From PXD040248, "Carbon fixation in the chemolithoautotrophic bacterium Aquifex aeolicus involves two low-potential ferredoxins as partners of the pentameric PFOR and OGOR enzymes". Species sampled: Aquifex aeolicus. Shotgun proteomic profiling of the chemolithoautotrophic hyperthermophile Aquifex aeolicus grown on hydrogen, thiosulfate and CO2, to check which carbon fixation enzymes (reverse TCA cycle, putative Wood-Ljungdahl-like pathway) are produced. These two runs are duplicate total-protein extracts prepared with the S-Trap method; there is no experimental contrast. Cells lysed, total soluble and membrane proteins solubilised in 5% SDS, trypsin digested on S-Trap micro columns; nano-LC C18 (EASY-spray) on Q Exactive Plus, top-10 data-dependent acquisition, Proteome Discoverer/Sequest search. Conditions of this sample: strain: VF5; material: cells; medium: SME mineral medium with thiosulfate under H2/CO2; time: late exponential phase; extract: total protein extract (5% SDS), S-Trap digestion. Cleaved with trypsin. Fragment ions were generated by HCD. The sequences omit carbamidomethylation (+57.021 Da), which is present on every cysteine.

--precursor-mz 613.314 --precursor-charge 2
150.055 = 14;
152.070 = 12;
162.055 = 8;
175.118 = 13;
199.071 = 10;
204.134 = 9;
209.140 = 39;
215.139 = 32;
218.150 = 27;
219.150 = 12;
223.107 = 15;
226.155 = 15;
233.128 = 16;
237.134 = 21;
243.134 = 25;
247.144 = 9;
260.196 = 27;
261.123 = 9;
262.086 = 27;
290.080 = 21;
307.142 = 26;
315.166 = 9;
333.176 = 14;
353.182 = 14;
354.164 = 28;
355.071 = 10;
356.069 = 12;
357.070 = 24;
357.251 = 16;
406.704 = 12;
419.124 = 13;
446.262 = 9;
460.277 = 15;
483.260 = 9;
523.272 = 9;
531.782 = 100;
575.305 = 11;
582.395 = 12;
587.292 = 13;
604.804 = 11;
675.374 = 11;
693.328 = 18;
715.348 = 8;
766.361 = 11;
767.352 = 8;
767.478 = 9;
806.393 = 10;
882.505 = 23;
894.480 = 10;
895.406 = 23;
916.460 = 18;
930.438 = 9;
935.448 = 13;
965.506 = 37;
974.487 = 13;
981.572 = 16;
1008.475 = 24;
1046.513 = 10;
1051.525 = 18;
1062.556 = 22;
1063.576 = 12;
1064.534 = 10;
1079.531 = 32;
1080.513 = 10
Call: YPAYRDELAK 99%
Backbone bonds with an ion: 8 of 9
Protein: Uncharacterized protein aq_142 (aq_142, O66537)
Location: 52-61
Taxon: Aquifex aeolicus
Measured neutral mass: 1224.613 Da
Cleavage: one end was not made by the enzyme
Residues whose order the peaks leave open: Y4-R5
Identified fragments:
531.782	y9++
965.506	y8
1079.531	b9
218.150	y2
1008.475	b8
895.406	b7
1062.556	y9
1051.525	a9
233.128	a2
460.277	y4
766.361	b6
604.804	precursor-NH3++
575.305	y5
894.480	y7
483.260	y8++
523.272	y9-NH3++
261.123	b2